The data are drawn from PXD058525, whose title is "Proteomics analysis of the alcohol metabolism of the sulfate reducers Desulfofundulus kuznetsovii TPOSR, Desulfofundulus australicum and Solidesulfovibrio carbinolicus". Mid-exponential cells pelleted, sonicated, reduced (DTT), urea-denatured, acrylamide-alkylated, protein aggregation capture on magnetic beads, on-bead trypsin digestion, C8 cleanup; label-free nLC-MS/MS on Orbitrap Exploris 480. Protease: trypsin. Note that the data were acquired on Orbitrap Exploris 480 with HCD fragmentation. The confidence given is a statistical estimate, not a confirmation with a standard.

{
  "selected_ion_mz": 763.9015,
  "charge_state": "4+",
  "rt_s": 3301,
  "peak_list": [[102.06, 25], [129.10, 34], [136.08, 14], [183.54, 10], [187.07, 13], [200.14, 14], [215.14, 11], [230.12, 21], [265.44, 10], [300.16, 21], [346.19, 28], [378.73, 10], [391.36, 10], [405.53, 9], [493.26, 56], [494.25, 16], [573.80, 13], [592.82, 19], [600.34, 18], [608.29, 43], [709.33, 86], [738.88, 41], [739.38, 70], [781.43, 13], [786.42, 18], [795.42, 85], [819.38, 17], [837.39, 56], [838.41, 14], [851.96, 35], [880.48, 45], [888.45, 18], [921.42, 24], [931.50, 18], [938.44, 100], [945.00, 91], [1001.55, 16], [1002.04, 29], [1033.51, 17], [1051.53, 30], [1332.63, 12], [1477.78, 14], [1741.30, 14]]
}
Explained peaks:
346.19: y3 +GNR
493.26: y4 +F
608.29: y5 +D
709.33: y6 +T
837.39: y7 +Q
938.44: y8 +T
1051.53: y9 +L
200.14: b2 +AK
600.34: b6
592.82: b11 2+
738.88: b13 2+ +YE
795.42: b14 2+ +I
851.96: b15 2+ +L
880.48: b16 2+ +G
945.00: b17 2+ +E
1001.55: b18 2+ +I
819.38: y7-H2O
921.42: y8-NH3
1033.51: y9-H2O
573.80: y10-H2O 2+
786.42: b14-H2O 2+
187.07: int GE
215.14: int TL
230.12: int TQ
300.16: int LGE
102.06: imm(E)
136.08: imm(Y)
739.38: b13 2+ iso1
Putative peptide: AKATLDKMPDLYEILGEILTQTDFGNR (confident)
PTMs: none
Formula: C135H218N34O44S
Monoisotopic mass: 3051.5587 Da
Intensity explained: 82%
Bond coverage: 15 of 26
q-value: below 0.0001
From protein: Peptidase M16 (C3Y92_01585, A0A4P6HFW0)
Measured neutral mass: 3051.577 Da
Stretches of unproven order: A1-K2, A3-D6, K7-L11, Y12-E13, G25-R27